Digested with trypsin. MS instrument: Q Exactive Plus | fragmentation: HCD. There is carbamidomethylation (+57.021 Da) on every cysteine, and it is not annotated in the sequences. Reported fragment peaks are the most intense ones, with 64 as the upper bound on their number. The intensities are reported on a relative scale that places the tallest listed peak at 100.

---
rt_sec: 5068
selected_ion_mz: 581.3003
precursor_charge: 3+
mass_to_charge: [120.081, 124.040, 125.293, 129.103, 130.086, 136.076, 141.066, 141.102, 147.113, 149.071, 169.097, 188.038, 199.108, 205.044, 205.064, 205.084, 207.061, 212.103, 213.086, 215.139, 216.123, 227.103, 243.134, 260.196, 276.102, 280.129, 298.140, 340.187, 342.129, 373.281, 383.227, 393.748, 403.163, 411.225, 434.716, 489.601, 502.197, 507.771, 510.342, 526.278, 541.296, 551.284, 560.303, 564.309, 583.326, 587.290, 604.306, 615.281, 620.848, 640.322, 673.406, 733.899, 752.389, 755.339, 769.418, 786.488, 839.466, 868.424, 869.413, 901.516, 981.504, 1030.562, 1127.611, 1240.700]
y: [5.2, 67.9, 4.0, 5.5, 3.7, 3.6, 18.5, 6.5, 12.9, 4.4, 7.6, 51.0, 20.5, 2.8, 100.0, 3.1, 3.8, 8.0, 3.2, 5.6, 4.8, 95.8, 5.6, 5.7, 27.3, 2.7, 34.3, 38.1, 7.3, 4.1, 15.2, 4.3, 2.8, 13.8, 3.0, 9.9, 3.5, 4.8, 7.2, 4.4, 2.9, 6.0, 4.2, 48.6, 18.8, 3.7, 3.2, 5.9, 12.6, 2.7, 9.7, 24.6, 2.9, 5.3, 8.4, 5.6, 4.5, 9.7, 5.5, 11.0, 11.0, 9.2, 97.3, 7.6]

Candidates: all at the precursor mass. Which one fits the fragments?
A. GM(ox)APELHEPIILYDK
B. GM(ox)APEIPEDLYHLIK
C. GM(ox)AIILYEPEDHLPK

Choice B (GM(ox)APEIPEDLYHLIK). Match counts for b and y ions: 11 for A, 19 for B and 5 for C.

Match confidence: 99%
Fragment assignments: 129.103 y1-H2O, 130.086 y1-NH3, 136.076 Imm-Y, 141.066 b2-CH4SO, 141.102 internal-AP-CO, 147.113 y1, 169.097 internal-AP, 199.108 internal-PE-CO, 205.064 b2, 212.103 b3-CH4SO, 215.139 internal-EI-CO, 227.103 internal-PE, 243.134 internal-EI, 260.196 y2, 276.102 b3, 280.129 internal-APE-H2O, 298.140 internal-APE, 340.187 internal-PEI, 342.129 internal-PED, 373.281 y3, 393.748 y6++, 411.225 internal-APEI, 489.601 y12+++, 502.197 b5, 510.342 y4, 551.284 b6-CH4SO, 564.309 y9++, 587.290 a6, 615.281 b6, 620.848 y10++, 673.406 y5, 733.899 y12++, 755.339 internal-PEDLYH, 769.418 y13++, 786.488 y6, 901.516 y7, 1030.562 y8, 1127.611 y9, 1240.700 y10